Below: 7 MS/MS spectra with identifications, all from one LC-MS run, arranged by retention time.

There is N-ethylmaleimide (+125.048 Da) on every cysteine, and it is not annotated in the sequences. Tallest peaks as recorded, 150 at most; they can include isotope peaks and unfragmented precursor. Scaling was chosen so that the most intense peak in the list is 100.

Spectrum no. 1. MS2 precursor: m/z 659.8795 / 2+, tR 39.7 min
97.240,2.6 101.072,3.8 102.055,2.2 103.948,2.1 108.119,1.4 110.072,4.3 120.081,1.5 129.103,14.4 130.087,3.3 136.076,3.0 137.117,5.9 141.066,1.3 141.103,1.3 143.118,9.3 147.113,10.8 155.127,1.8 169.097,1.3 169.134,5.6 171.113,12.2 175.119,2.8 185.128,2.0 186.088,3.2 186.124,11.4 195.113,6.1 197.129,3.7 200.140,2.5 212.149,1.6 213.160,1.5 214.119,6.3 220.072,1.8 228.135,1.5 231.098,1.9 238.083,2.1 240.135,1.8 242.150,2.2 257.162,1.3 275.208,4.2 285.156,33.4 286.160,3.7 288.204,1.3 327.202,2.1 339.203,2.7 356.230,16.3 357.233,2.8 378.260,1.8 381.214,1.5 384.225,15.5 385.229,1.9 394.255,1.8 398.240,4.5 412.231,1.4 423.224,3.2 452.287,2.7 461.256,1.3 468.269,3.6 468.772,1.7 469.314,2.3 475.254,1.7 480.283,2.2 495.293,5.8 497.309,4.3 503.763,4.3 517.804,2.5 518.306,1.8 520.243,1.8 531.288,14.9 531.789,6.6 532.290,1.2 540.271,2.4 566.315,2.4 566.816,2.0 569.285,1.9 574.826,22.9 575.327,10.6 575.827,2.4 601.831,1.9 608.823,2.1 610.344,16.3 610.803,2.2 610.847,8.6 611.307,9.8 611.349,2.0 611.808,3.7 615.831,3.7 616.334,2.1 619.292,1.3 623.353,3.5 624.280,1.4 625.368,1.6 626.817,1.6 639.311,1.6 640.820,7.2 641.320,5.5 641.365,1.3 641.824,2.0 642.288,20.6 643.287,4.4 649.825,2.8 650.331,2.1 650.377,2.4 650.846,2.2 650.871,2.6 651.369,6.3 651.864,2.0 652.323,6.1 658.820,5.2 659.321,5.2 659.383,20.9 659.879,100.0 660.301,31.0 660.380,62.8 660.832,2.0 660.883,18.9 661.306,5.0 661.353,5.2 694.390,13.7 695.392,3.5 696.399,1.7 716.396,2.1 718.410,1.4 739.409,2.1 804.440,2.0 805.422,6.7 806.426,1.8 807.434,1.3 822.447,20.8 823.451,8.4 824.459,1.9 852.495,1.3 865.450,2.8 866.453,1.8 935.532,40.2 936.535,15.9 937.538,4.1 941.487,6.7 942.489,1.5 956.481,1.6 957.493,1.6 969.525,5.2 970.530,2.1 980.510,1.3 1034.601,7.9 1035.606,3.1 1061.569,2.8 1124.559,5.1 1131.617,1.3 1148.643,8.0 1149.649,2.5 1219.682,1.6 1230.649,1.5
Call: VANVLQAQGYKK, very strong
Cleavages seen: 10 of 11
Assignments: immonium Q (101.072), y1-H2O (129.103), y1-NH3 (130.087), immonium Y (136.076), a2 (143.118), y1 (147.113), b2 (171.113), internal AN (186.088), internal NV-CO (186.124), internal VL (213.160), internal NV (214.119), internal LQ (242.150), a3 (257.162), y2 (275.208), b3 (285.156), b3 iso1 (286.160), internal NVL (327.202), a4 (356.230), a4 iso1 (357.233), b4 (384.225), b4 iso1 (385.229), internal ANVL (398.240), y8++ (468.269), y8++ iso1 (468.772), a5 (469.314), b5-NH3 (480.283), y4 (495.293), b5 (497.309), y9++ (517.804), y9++ iso1 (518.306), y10-NH3++ (566.315), y10-NH3++ iso1 (566.816), y10++ (574.826), y10++ iso1 (575.327), y10++ iso2 (575.827), y11-NH3++ (601.831), y11++ (610.344), y11++ iso1 (610.847), y11++ iso2 (611.349), y5 (623.353), b6 (625.368), precursor-H2O++ (650.871), precursor-NH3++ (651.369), precursor++ (659.879), precursor++ iso1 (660.380), precursor++ iso2 (660.883), y6 (694.390), y6 iso1 (695.392), y6 iso2 (696.399), y7-NH3 (805.422), y7-NH3 iso1 (806.426), y7-NH3 iso2 (807.434), y7 (822.447), y7 iso1 (823.451), y7 iso2 (824.459), y8 (935.532), y8 iso1 (936.535), y8 iso2 (937.538), y9 (1034.601), y9 iso1 (1035.606), y10-NH3 (1131.617), y10 (1148.643), y10 iso1 (1149.649), y11 (1219.682)

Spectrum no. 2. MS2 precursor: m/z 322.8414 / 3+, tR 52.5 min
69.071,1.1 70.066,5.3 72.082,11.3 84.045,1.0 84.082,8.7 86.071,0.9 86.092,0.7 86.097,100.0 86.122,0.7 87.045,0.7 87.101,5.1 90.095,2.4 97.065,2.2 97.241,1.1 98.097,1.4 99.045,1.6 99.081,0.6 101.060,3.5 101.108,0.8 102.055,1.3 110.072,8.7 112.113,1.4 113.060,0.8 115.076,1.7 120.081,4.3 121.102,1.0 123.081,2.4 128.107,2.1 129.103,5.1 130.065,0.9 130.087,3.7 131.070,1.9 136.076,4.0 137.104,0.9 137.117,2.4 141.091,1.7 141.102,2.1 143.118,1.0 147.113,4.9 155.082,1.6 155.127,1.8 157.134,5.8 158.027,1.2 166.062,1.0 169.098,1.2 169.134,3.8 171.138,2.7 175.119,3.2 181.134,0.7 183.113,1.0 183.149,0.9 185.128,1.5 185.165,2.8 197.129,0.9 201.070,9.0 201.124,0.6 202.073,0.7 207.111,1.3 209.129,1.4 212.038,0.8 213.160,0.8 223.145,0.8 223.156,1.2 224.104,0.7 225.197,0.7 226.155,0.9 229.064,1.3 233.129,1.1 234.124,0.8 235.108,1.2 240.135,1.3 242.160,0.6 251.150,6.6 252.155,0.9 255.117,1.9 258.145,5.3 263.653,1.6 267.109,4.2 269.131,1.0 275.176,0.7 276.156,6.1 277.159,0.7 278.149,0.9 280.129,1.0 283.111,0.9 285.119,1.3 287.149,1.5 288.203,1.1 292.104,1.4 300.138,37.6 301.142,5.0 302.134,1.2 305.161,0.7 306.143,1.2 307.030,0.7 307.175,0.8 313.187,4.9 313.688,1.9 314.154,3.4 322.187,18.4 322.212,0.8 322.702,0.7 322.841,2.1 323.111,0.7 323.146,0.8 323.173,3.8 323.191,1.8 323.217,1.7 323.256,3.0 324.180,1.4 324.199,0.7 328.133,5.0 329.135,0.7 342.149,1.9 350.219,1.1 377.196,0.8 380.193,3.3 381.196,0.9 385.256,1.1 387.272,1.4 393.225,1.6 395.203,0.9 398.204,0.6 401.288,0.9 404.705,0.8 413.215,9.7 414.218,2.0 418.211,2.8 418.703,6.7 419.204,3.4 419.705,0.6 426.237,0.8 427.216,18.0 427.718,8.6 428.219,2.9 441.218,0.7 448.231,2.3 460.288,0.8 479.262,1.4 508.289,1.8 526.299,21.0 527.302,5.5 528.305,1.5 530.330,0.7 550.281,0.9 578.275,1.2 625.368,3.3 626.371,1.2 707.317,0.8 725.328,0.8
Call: LCVLHEK, very strong
Cleavages seen: 6 of 6
Assignments: immonium V (72.082), immonium E-H2O (84.045), immonium K-NH3 (84.082), immonium L/I (86.097), immonium L/I iso1 (87.101), immonium K (101.108), immonium E (102.055), immonium H (110.072), y1-H2O (129.103), y1-NH3 (130.087), y1 (147.113), internal VL-CO (185.165), y3++ (207.111), y5+++ (209.129), internal VL (213.160), internal LH-CO (223.156), internal LH (251.150), internal LH iso1 (252.155), y2-H2O (258.145), y4++ (263.653), internal HE (267.109), y2 (276.156), y2 iso1 (277.159), internal CV-CO (300.138), internal CV-CO iso1 (301.142), y5++ (313.187), y5++ iso1 (313.688), a2 (314.154), precursor+++ (322.841), internal CV (328.133), internal CV iso1 (329.135), b2 (342.149), internal VLH (350.219), internal LHE (380.193), internal LHE iso1 (381.196), y3-H2O (395.203), y3 (413.215), y3 iso1 (414.218), y6-H2O++ (418.211), y6-NH3++ (418.703), y6-NH3++ iso1 (419.204), y6-NH3++ iso2 (419.705), y6++ (427.216), y6++ iso1 (427.718), y6++ iso2 (428.219), b3 (441.218), internal VLHE (479.262), y4-H2O (508.289), y4 (526.299), y4 iso1 (527.302), y4 iso2 (528.305), internal CVLH (578.275), y5 (625.368), y5 iso1 (626.371)

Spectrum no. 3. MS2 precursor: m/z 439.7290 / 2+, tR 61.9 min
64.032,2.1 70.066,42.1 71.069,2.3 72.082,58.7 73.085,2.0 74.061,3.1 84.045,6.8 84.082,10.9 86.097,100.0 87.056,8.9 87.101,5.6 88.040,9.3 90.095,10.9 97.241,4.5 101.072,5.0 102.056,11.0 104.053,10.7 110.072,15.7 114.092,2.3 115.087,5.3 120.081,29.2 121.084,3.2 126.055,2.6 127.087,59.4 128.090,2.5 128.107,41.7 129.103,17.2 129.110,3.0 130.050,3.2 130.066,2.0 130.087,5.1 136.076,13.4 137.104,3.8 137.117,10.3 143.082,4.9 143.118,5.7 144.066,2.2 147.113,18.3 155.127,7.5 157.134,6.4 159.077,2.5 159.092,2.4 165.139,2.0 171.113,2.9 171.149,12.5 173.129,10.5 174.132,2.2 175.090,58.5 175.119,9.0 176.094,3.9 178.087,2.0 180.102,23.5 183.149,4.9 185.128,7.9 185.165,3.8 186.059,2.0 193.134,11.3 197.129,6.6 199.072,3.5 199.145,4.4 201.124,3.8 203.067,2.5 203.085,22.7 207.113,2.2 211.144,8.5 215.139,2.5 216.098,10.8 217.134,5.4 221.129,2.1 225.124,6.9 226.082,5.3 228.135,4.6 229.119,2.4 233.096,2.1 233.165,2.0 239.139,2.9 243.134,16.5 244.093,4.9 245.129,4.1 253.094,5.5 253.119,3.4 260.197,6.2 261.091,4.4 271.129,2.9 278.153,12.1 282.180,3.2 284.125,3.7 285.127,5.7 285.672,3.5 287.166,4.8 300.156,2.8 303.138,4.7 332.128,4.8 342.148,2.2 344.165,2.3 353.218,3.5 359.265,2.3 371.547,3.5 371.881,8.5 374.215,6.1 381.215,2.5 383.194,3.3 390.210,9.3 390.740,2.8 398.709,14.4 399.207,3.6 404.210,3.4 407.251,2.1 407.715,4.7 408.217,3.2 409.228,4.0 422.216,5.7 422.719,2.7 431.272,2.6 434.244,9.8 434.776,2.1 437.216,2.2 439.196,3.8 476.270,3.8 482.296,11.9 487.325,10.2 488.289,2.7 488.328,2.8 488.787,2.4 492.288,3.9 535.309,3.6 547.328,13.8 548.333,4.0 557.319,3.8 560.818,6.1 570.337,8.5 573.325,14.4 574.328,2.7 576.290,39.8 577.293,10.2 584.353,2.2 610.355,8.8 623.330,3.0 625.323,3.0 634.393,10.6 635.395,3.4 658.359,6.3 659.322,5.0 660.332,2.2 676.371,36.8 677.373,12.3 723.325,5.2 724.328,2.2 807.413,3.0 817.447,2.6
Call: AMELGVMK, very strong
Cleavages seen: 6 of 7
Assignments: immonium V (72.082), immonium V iso1 (73.085), immonium E-H2O (84.045), immonium K-NH3 (84.082), immonium L/I (86.097), immonium L/I iso1 (87.101), immonium E (102.056), immonium M (104.053), y1-H2O (129.103), y1-NH3 (130.087), y1 (147.113), a2 (175.090), a2 iso1 (176.094), b2 (203.085), y2 (278.153), internal ELG (300.156), b3 (332.128), y7++ (404.210), y4 (434.244), y5 (547.328), y5 iso1 (548.333), y6-H2O (658.359), y6 (676.371), y6 iso1 (677.373), y7 (807.413)

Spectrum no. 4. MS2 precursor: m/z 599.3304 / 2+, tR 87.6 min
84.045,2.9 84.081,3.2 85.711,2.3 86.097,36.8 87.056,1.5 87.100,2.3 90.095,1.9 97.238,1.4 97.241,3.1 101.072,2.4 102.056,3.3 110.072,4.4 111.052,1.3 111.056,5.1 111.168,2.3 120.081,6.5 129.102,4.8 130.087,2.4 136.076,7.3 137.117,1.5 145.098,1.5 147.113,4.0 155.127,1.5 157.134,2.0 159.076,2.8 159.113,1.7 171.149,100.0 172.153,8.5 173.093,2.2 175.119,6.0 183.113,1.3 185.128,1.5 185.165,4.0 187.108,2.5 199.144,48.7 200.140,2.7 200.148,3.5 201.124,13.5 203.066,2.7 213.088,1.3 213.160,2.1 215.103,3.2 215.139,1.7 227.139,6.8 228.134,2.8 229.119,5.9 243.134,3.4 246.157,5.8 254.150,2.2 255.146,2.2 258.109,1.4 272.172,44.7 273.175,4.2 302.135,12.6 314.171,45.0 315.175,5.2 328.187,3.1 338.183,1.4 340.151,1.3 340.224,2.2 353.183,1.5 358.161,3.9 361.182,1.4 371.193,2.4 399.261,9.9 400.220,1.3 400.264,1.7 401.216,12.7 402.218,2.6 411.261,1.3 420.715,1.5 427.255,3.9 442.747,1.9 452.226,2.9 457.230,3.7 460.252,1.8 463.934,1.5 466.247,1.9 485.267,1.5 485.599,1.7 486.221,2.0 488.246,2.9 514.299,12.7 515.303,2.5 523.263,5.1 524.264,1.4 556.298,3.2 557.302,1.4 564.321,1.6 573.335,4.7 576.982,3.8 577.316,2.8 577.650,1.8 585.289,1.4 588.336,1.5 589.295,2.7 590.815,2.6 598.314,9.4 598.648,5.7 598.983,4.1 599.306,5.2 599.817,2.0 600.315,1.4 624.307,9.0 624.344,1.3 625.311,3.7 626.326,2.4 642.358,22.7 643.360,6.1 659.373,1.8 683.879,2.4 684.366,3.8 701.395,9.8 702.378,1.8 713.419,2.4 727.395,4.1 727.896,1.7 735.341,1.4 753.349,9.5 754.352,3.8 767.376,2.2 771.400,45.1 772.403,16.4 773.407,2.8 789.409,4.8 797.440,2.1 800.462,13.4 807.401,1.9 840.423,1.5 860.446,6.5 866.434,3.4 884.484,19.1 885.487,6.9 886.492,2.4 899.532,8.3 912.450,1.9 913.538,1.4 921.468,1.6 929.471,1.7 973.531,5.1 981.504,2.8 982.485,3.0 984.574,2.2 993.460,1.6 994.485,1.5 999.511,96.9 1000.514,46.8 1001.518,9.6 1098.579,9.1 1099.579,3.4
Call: VVDIEQLEPR, very strong
Cleavages seen: 9 of 9
Assignments: immonium E-H2O (84.045), immonium L/I (86.097), immonium L/I iso1 (87.100), immonium Q (101.072), immonium E (102.056), a2 (171.149), a2 iso1 (172.153), y1 (175.119), internal VD-CO (187.108), b2 (199.144), b2 iso1 (200.148), internal DI-CO (201.124), internal VD (215.103), internal IE-CO (215.139), internal DI (229.119), internal IE (243.134), y2-NH3 (255.146), internal EQ (258.109), y2 (272.172), y2 iso1 (273.175), b3 (314.171), b3 iso1 (315.175), internal VDI (328.187), internal DIE-H2O (340.151), internal IEQ-H2O (353.183), internal DIE (358.161), internal IEQ (371.193), a4 (399.261), a4 iso1 (400.264), y3 (401.216), y3 iso1 (402.218), b4 (427.255), y7++ (442.747), internal VDIE (457.230), internal DIEQ (486.221), y4 (514.299), y4 iso1 (515.303), b5 (556.298), b5 iso1 (557.302), precursor-NH3++ (590.815), y5-H2O (624.344), y5 (642.358), y5 iso1 (643.360), y6 (771.400), y6 iso1 (772.403), y6 iso2 (773.407), b7 (797.440), y7 (884.484), y7 iso1 (885.487), y7 iso2 (886.492), y8-H2O (981.504), y8-NH3 (982.485), y8 (999.511), y8 iso1 (1000.514), y8 iso2 (1001.518), y9 (1098.579), y9 iso1 (1099.579)

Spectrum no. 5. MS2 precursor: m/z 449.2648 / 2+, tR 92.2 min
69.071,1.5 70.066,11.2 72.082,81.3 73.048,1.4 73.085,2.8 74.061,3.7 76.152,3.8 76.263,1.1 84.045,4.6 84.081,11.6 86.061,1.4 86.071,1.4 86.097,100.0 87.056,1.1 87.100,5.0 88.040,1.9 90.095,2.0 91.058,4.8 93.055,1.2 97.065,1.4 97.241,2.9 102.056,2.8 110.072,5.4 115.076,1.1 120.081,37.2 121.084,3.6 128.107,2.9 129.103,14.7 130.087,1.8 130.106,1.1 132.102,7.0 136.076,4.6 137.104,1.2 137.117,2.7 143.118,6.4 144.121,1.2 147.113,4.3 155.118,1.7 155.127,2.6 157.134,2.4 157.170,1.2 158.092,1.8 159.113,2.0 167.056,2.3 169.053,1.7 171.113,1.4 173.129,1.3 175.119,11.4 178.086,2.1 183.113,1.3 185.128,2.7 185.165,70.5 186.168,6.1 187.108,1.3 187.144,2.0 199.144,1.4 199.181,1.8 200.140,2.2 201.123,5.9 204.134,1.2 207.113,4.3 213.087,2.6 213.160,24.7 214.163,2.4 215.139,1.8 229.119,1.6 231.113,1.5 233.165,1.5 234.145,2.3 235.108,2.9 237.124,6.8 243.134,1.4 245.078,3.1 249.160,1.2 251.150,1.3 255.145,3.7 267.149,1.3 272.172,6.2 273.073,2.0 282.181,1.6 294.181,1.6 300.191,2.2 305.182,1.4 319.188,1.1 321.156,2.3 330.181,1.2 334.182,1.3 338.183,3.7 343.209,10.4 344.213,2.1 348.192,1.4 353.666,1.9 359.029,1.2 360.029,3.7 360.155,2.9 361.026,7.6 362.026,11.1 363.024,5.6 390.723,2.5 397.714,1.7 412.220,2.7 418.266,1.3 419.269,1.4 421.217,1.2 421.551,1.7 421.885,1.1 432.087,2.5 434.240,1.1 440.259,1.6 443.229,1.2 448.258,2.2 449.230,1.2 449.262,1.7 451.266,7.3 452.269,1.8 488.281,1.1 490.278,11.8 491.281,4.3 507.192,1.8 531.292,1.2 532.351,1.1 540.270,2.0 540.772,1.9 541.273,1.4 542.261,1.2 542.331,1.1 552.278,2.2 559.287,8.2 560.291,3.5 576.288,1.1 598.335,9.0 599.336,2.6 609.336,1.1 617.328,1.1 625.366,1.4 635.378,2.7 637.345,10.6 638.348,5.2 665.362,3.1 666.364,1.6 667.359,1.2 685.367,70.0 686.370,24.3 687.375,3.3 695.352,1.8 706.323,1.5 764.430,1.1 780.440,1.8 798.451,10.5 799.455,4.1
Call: VLSFLYR, very strong
Cleavages seen: 6 of 6
Assignments: immonium V (72.082), immonium V iso1 (73.085), immonium L/I (86.097), immonium L/I iso1 (87.100), immonium F (120.081), immonium F iso1 (121.084), immonium Y (136.076), y1-NH3 (158.092), internal LS-CO (173.129), y1 (175.119), internal LS-H2O (183.113), a2 (185.165), a2 iso1 (186.168), internal LS (201.123), internal SF-CO (207.113), b2 (213.160), b2 iso1 (214.163), internal SF (235.108), b3-H2O (282.181), b3 (300.191), y2-NH3 (321.156), internal LSF-H2O (330.181), y5-H2O++ (334.182), y2 (338.183), internal LSF (348.192), y6-H2O++ (390.723), y3-NH3 (434.240), precursor-H2O++ (440.259), precursor++ (449.262), y3 (451.266), y3 iso1 (452.269), b5-H2O (542.331), y4 (598.335), y4 iso1 (599.336), y5-H2O (667.359), y5 (685.367), y5 iso1 (686.370), y5 iso2 (687.375), y6-H2O (780.440), y6 (798.451), y6 iso1 (799.455)
Probable second peptide in the scan: KAPDFM[Oxidation]FFAPR [z=3] - b2 (200.140), y2 (272.172), y3 (343.209), b4 (412.220), y4 (490.278), b5 (559.287), y5 (637.345), b6 (706.323)

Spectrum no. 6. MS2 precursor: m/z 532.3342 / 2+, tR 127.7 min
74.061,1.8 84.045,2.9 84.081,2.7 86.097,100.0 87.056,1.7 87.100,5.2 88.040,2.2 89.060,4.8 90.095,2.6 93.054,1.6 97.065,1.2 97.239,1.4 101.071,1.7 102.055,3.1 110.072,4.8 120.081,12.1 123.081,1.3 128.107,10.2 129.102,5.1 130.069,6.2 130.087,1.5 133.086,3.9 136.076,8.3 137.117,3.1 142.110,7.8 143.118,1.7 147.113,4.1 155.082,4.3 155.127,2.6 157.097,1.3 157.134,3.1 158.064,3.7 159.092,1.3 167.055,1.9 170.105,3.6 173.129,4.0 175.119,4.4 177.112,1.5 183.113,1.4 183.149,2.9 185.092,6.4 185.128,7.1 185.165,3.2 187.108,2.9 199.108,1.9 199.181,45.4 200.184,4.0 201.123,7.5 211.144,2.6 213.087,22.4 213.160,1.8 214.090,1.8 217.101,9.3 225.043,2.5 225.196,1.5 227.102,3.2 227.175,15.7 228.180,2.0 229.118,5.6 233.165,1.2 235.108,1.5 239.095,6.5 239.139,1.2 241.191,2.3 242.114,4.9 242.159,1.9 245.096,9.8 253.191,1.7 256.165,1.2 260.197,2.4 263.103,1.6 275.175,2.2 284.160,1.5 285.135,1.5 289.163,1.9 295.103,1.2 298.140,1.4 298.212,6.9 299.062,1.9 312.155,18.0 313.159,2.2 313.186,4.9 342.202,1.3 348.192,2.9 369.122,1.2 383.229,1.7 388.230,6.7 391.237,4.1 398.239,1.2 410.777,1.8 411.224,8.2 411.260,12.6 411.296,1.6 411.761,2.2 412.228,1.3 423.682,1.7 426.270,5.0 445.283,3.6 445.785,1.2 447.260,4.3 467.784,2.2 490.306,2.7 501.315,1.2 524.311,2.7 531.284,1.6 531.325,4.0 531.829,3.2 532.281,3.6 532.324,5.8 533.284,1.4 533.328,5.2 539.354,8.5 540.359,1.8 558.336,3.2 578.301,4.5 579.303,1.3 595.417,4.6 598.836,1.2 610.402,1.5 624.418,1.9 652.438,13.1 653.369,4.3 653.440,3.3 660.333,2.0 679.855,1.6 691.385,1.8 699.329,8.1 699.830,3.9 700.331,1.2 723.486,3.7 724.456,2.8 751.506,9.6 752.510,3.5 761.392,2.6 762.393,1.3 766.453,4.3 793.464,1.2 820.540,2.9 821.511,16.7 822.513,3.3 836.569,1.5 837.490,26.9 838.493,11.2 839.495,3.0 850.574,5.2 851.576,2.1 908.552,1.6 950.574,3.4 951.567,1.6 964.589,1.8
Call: IIALYVMIK, very strong
Cleavages seen: 8 of 8
Assignments: immonium K-NH3 (84.081), immonium L/I (86.097), immonium L/I iso1 (87.100), y1-H2O (129.102), y1-NH3 (130.087), immonium Y (136.076), y1 (147.113), a2 (199.181), a2 iso1 (200.184), b2 (227.175), b2 iso1 (228.180), y2 (260.197), b3 (298.212), internal ALY (348.192), y3 (391.237), b4 (411.296), internal ALYV (447.260), y4 (490.306), y5 (653.369), y6 (766.453), y7 (837.490), y7 iso1 (838.493), y7 iso2 (839.495), y8 (950.574)

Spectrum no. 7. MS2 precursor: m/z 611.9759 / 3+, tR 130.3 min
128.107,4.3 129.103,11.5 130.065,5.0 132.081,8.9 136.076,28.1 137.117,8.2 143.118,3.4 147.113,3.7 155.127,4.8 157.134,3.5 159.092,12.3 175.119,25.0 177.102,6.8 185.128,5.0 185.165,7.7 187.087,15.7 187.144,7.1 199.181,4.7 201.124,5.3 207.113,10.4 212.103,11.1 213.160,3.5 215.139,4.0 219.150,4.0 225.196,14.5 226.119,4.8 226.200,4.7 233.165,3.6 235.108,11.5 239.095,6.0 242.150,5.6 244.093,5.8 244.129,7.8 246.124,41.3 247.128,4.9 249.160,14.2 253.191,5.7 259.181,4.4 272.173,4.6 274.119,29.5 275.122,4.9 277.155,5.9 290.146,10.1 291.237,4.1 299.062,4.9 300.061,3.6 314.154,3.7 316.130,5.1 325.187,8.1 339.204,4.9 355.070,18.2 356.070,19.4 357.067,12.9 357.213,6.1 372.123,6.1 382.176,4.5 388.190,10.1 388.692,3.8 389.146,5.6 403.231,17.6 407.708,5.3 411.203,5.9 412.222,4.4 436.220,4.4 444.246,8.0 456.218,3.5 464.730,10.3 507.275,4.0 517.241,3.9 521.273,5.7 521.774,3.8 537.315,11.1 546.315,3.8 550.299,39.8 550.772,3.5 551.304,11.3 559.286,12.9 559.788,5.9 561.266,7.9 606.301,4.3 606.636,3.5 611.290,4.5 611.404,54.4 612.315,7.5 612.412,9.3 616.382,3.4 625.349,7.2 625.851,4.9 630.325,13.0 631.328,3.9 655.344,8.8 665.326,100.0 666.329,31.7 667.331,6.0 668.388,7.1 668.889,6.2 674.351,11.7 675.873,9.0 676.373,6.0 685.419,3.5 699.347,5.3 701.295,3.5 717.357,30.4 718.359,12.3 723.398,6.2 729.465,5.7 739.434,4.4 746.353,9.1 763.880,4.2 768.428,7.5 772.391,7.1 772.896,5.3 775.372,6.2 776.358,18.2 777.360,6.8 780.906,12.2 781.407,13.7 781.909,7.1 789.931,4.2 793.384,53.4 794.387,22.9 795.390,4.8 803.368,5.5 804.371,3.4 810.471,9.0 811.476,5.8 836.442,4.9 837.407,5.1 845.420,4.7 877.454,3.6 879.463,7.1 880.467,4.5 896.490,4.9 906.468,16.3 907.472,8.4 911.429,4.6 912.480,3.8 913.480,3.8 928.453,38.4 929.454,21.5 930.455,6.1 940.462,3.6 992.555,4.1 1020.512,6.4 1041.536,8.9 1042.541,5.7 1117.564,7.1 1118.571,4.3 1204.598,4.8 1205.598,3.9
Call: SWDKLSPNLQDFLDR, very strong
Cleavages seen: 13 of 14
Assignments: immonium W (159.092), y1 (175.119), internal LS (201.124), internal PN (212.103), internal LQ (242.150), internal QD (244.093), internal DK (244.129), a2 (246.124), a2 iso1 (247.128), b2 (274.119), b2 iso1 (275.122), y2 (290.146), internal PNL (325.187), internal DKL (357.213), y6-H2O++ (388.190), y6-H2O++ iso1 (388.692), b3 (389.146), y3 (403.231), b7++ (407.708), internal LSPN (412.222), internal DKLS (444.246), b8-NH3++ (456.218), b8++ (464.730), b4 (517.241), b9++ (521.273), b9++ iso1 (521.774), y4 (550.299), y9-NH3++ (550.772), y4 iso1 (551.304), y9++ (559.286), y9++ iso1 (559.788), precursor-NH3+++ (606.301), precursor-NH3+++ iso1 (606.636), b5 (630.325), b5 iso1 (631.328), y5 (665.326), y5 iso1 (666.329), y5 iso2 (667.331), b6-H2O (699.347), b6 (717.357), b6 iso1 (718.359), y12++ (723.398), b13-H2O++ (763.880), y13-NH3++ (772.391), y13-NH3++ iso1 (772.896), y6-H2O (775.372), y6-NH3 (776.358), y6-NH3 iso1 (777.360), y13++ (780.906), y13++ iso1 (781.407), y13++ iso2 (781.909), y6 (793.384), y6 iso1 (794.387), y6 iso2 (795.390), y7 (906.468), y7 iso1 (907.472), b8-NH3 (911.429), b8 (928.453), b8 iso1 (929.454), b8 iso2 (930.455), y8 (1020.512), b9 (1041.536), b9 iso1 (1042.541), y9 (1117.564), y9 iso1 (1118.571), y10 (1204.598), y10 iso1 (1205.598)

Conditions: The sample under study is from Drosophila melanogaster. Recorded for this sample: strain: S2R+; material: cells; silac mix: Hakai knockdown (heavy) vs lacZ control knockdown (light), forward. Proteins were subjected to digestion with trypsin. Instrument and fragmentation method: Q Exactive Plus, HCD.